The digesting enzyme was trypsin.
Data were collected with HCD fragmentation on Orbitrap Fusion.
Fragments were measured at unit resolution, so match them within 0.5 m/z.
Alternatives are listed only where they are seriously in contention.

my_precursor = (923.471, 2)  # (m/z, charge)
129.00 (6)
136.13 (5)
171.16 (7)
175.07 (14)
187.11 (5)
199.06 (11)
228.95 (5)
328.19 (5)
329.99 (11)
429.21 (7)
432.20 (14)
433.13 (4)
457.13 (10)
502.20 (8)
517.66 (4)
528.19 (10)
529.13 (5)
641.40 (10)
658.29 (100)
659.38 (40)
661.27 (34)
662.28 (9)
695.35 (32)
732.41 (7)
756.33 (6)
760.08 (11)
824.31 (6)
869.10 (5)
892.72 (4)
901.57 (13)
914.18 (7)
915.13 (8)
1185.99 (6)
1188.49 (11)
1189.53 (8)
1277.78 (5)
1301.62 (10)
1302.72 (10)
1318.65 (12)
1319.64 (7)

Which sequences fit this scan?
VVEEAPSTFLDPETRR - 0.99

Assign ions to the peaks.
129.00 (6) unknown
136.13 (5) unknown
171.16 (7) a2
175.07 (14) y1
187.11 (5) unknown
199.06 (11) b2
228.95 (5) unknown
328.19 (5) b3
329.99 (11) unknown
429.21 (7) a4
432.20 (14) y3
433.13 (4) y3 isotope
457.13 (10) b4
502.20 (8) unknown
517.66 (4) y8 2+
528.19 (10) b5
529.13 (5) unknown
641.40 (10) unknown
658.29 (100) y5
659.38 (40) y5 isotope
661.27 (34) unknown
662.28 (9) unknown
695.35 (32) y12 2+
732.41 (7) unknown
756.33 (6) y6-NH3
760.08 (11) y13 2+
824.31 (6) y14 2+
869.10 (5) unknown
892.72 (4) unknown
901.57 (13) unknown
914.18 (7) unknown
915.13 (8) unknown
1185.99 (6) unknown
1188.49 (11) b11
1189.53 (8) b11 isotope
1277.78 (5) unknown
1301.62 (10) y11-NH3
1302.72 (10) y11-NH3 isotope
1318.65 (12) y11
1319.64 (7) y11 isotope

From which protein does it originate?
Propionyl-CoA carboxylase alpha chain, mitochondrial (pcca.L, A0A1L8HH71), residues 295 to 310.

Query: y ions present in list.
y1, y3, y5, y8, y11, y12, y13 and y14.

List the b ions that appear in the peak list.
b2, b3, b4, b5 and b11.